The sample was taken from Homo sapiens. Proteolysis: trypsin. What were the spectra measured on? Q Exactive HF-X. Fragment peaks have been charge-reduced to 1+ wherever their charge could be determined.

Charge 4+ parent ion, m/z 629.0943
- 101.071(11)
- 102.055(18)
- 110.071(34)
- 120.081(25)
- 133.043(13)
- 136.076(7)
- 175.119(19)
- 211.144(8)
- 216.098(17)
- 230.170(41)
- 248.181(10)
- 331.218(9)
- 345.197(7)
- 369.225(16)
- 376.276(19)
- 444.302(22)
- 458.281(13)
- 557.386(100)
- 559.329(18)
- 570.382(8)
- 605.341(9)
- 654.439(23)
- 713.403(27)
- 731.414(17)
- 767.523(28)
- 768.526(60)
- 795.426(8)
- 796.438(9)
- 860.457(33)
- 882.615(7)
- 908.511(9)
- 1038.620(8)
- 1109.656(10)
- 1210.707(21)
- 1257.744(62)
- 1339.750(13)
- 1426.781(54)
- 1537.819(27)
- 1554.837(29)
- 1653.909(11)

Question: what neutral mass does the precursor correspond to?
Computed: 2512.348 Da. Method: (m/z − 1.00728) × 4.

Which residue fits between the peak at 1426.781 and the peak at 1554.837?
Peak-to-peak difference 128.056; matches glutamine (Q), residue mass 128.059.

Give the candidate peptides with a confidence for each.
[TMT6plex]-DLTATEVQSETALLTWRPPR
Probability correct: 99%
Lower-ranked matches: none in contention

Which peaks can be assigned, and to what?
y12 at 1426.78, tag ion at 230.17, b6 at 860.46, y13 at 1554.84, b5-18 at 713.40, y13-17 at 1537.82, y10 at 1210.71, y1 at 175.12, E immonium at 102.06, b3 at 559.33, b5 at 731.41, y3 at 369.23, y11 at 1339.75, b2 at 458.28, Q immonium at 101.07, y14 at 1653.91, y9 at 1109.66, y7-17 at 908.51, y8 at 1038.62, y6-17 at 795.43, b1 at 345.20

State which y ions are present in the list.
y1, y3, y8, y9, y10, y11, y12, y13 and y14.

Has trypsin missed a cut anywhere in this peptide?
Zero.

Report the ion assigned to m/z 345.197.
m/z 345.197 is assigned as b1, that is, the first residue (D), charge 1+.

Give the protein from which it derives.
Tenascin (TNC, P24821), residues 1892 to 1911.